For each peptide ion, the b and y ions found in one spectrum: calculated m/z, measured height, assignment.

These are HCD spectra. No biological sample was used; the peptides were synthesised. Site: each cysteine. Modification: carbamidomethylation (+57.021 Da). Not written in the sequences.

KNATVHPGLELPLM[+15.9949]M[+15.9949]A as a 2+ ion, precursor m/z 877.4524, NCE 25
- 594.263,100 <y5>
- 651.357,83 <b6>
- 1160.642,60 <b11>
- 759.411,40 <b14(2+)>
- 1103.547,36 <y10>
- 384.126,35 <y3>
- 832.929,30 <b15(2+)>
- 237.090,21 <y2>
- 514.298,19 <b5>
- 707.347,14 <y6>
- 1047.558,14 <b10>
- 685.893,11 <b13(2+)>
- 918.516,11 <b9>
- 1370.779,10 <b13>
- 1240.606,9 <y11>
- 580.825,8 <b11(2+)>
- 629.351,7 <b12(2+)>
- 805.432,4 <b8>
- 243.145,3 <b2>
- 314.182,3 <b3>
- 497.210,3 <y4>
- 748.410,3 <b7>
- 415.230,2 <b4>

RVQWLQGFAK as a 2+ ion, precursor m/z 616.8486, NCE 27
- 1015.547,100 <b8>
- 1086.584,100 <b9>
- 218.150,94 <y2>
- 147.113,88 <y1>
- 868.479,74 <b7>
- 811.457,63 <b6>
- 422.240,52 <y4>
- 683.399,50 <b5>
- 434.743,37 <b7(2+)>
- 550.298,21 <y5>
- 570.315,21 <b4>
- 365.218,19 <y3>
- 384.235,15 <b3>
- 342.203,10 <b5(2+)>
- 508.277,10 <b8(2+)>
- 543.796,8 <b9(2+)>
- 663.382,7 <y6>
- 849.462,7 <y7>
- 406.232,5 <b6(2+)>
- 1076.589,5 <y9>

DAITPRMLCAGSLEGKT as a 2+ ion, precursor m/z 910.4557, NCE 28
- 852.942,100 <y16(2+)>
- 305.182,62 <y3>
- 710.358,44 <y13(2+)>
- 1515.729,40 <b14>
- 850.927,36 <b16(2+)>
- 898.482,36 <b8>
- 760.882,35 <y14(2+)>
- 1386.687,32 <b13>
- 248.160,30 <y2>
- 1273.603,30 <b12>
- 300.155,29 <b3>
- 401.203,29 <b4>
- 434.225,24 <y4>
- 565.278,22 <b10(2+)>
- 1058.512,21 <b9>
- 1129.549,19 <b10>
- 187.071,17 <b2>
- 1186.571,17 <b11>
- 1572.751,16 <b15>
- 691.362,14 <y7>
- 817.424,14 <y15(2+)>
- 922.430,14 <y9>
- 1419.708,14 <y13>
- 654.357,13 <b6>
- 762.399,13 <y8>
- 637.305,11 <b12(2+)>
- 785.397,10 <b7>

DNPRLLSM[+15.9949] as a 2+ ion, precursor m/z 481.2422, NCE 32
- 166.053,100 <y1>
- 253.085,52 <y2>
- 732.407,52 <y6>
- 709.399,38 <b6>
- 796.431,22 <b7>
- 596.315,19 <b5>
- 483.231,16 <b4>
- 230.077,14 <b2>
- 366.707,9 <y6(2+)>
- 635.354,4 <y5>
- 479.253,2 <y4>

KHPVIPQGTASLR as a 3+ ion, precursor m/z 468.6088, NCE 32
- 604.341,100 <y6>
- 575.366,41 <b5>
- 829.453,37 <y8>
- 415.230,31 <y8(2+)>
- 732.400,30 <y7>
- 266.161,28 <b2>
- 446.272,24 <y4>
- 462.282,23 <b4>
- 375.235,13 <y3>
- 547.320,11 <y5>
- 175.119,10 <y1>
- 363.214,6 <b3>
- 336.713,5 <b6(2+)>
- 429.253,3 <b8(2+)>
- 231.645,2 <b4(2+)>
- 288.187,2 <b5(2+)>
- 288.203,2 <y2>
- 366.704,2 <y7(2+)>
- 400.742,2 <b7(2+)>
- 672.419,2 <b6>
- 942.537,2 <y9>
- 471.772,1 <y9(2+)>
- 857.499,1 <b8>

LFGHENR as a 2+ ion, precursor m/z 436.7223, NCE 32
- 612.285,100 <y5>
- 380.180,38 <y6(2+)>
- 306.646,37 <y5(2+)>
- 278.135,35 <y4(2+)>
- 759.353,35 <y6>
- 418.204,25 <y3>
- 289.162,18 <y2>
- 555.263,14 <y4>
- 175.119,7 <y1>
- 261.160,5 <b2>
- 318.181,1 <b3>
- 584.283,1 <b5>